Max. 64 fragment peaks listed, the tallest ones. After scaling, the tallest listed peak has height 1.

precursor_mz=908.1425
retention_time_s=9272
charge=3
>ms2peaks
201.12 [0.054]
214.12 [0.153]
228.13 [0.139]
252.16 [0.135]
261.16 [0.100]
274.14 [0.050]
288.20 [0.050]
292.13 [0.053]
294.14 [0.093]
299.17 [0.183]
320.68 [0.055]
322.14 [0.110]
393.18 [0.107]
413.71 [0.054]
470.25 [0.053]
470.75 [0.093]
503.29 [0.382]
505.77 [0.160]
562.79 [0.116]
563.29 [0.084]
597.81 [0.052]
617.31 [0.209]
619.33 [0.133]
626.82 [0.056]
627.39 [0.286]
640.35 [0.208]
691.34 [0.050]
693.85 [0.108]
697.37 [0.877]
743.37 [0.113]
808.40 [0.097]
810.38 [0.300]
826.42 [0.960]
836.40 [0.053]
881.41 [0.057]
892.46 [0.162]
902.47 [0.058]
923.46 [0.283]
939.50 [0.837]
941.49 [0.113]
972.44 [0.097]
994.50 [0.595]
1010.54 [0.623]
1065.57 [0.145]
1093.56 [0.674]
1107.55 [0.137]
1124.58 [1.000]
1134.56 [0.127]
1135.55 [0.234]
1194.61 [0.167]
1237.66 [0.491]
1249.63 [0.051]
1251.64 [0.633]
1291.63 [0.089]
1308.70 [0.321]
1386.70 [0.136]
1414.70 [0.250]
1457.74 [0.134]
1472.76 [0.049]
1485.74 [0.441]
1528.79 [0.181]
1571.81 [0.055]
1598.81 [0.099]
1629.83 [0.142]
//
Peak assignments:
| m/z | ion |
|---|---|
| 288.20 | y2 +LR |
| 503.29 | y4 +SQ |
| 640.35 | y5 +H |
| 320.68 | y5^2+ |
| 697.37 | y6 +G |
| 826.42 | y7 +E |
| 413.71 | y7^2+ |
| 939.50 | y8 +L |
| 470.25 | y8^2+ |
| 1010.54 | y9 +A |
| 505.77 | y9^2+ |
| 1124.58 | y10 +N |
| 562.79 | y10^2+ |
| 1237.66 | y11 +L |
| 619.33 | y11^2+ |
| 1308.70 | y12 +A |
| 1528.79 | y14 +GY |
| 1629.83 | y15 +T |
| 261.16 | b2 +LF |
| 810.38 | b6 |
| 923.46 | b7 +I |
| 994.50 | b8 +A |
| 1093.56 | b9 +V |
| 1194.61 | b10 +T |
| 597.81 | b10^2+ |
| 1251.64 | b11 +G |
| 1414.70 | b12 +Y |
| 1485.74 | b13 +A |
| 743.37 | b13^2+ |
| 1598.81 | b14 +L |
| 892.46 | b16^2+ +NA |
| 808.40 | y7-H2O |
| 1107.55 | y10-NH3 |
| 617.31 | b11-H2O^2+ |
| 1065.57 | a9 |
| 1386.70 | a12 |
| 1457.74 | a13 |
| 201.12 | VT internal |
| 228.13 | LN internal |
| 292.13 | GYA internal |
| 299.17 | ALN internal |
| 322.14 | TGY internal |
| 393.18 | TGYA internal |
Top hit: LFDRYDIAVTGYALNALEGHSQLR, very likely, 90%
Modifications: none
Molecular formula: C122H188N34O37
Calculated monoisotopic mass: 2721.3875 Da
Mass error: +6.7 ppm
Explained intensity: 85%
Source protein: Endoplasmic reticulum transmembrane helix translocase (SPF1, P39986)
Species: Saccharomyces cerevisiae
Measured neutral mass: 2721.406 Da
Order taken from the database: L1-F2, D3-D6, S21-Q22, L23-R24

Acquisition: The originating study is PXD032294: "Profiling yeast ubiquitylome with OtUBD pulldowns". The sample was sourced from Saccharomyces cerevisiae. The study tests an affinity resin built from a high-affinity ubiquitin-binding domain (OtUBD) for enriching ubiquitylated proteins from budding yeast lysates. One experiment compares OtUBD resin with a control resin under native and denaturing lysis. A second compares OtUBD-enriched ubiquitylomes of wild-type yeast with E3 ligase deletion strains (bre1Δ, pib1Δ) by label-free quantitation. The sample: material: whole cell lysate, affinity pulldown eluate; medium: YPD; time: mid-exponential phase. Proteolytic enzyme: trypsin. Measured on Q Exactive.